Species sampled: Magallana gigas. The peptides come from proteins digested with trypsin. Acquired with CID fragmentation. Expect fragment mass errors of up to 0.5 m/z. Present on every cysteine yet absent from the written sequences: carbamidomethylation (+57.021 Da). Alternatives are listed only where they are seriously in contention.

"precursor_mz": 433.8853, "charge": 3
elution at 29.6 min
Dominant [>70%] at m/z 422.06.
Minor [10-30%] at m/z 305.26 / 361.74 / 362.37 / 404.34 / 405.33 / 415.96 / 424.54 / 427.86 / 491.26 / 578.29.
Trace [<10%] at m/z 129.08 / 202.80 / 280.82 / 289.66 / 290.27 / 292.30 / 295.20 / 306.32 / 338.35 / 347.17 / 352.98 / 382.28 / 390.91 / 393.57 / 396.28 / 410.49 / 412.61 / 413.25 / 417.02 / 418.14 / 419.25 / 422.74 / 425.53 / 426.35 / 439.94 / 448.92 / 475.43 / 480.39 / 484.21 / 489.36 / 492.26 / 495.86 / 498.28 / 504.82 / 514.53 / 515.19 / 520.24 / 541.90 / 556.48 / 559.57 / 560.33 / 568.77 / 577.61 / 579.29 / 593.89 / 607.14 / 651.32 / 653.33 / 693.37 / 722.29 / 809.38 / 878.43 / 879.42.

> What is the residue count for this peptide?
Length: 12 residues.

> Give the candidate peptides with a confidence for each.
- YKIDSDSSVSAK (firm, 99%)

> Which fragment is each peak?
305.26 [y3]; 404.34 [y4]; 491.26 [y5]; 578.29 [y6]; 289.66 [y6++]; 693.37 [y7]; 390.91 [y8++]; 504.82 [y10++]; 292.30 [b2]; 520.24 [b4]; 722.29 [b6]; 361.74 [b6++]; 809.38 [b7]; 498.28 [b9++]; 541.90 [b10++]; 396.28 [b7-H2O++]; 427.86 [precursor-H2O+++]; 492.26 [y5 isotope]; 579.29 [y6 isotope]

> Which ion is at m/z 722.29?
Assignment for m/z 722.29: b6, i.e. the first 6 residues (YKIDSD), charge 1+.